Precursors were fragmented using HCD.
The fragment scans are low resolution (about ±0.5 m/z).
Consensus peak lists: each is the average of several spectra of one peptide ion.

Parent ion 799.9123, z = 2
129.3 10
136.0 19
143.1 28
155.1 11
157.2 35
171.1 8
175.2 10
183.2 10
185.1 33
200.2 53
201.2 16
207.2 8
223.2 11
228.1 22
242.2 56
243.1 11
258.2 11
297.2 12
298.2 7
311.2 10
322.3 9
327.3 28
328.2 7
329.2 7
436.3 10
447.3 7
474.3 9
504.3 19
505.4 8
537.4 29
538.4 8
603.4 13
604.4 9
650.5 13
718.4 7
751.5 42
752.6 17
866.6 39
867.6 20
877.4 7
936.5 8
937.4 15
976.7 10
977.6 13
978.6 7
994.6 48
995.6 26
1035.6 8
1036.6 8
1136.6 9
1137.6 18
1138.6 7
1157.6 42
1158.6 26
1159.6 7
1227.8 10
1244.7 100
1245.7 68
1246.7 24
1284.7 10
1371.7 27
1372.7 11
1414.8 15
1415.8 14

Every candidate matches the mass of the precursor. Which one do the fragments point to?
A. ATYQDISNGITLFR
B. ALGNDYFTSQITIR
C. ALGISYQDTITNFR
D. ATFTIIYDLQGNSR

Choice C (ALGISYQDTITNFR).

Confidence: firm
Interpreted peaks:
m/z 136.0: immonium Y
m/z 157.2: a2
m/z 175.2: y1
m/z 185.1: b2
m/z 242.2: b3
m/z 322.3: y2
m/z 327.3: a4
m/z 436.3: y3
m/z 537.4: y4
m/z 538.4: y4 M+1
m/z 650.5: y5
m/z 751.5: y6
m/z 752.6: y6 M+1
m/z 866.6: y7
m/z 867.6: y7 M+1
m/z 977.6: y8-NH3
m/z 978.6: y8-NH3 M+1
m/z 994.6: y8
m/z 995.6: y8 M+1
m/z 1157.6: y9
m/z 1158.6: y9 M+1
m/z 1244.7: y10
m/z 1245.7: y10 M+1
m/z 1414.8: y12
m/z 1415.8: y12 M+1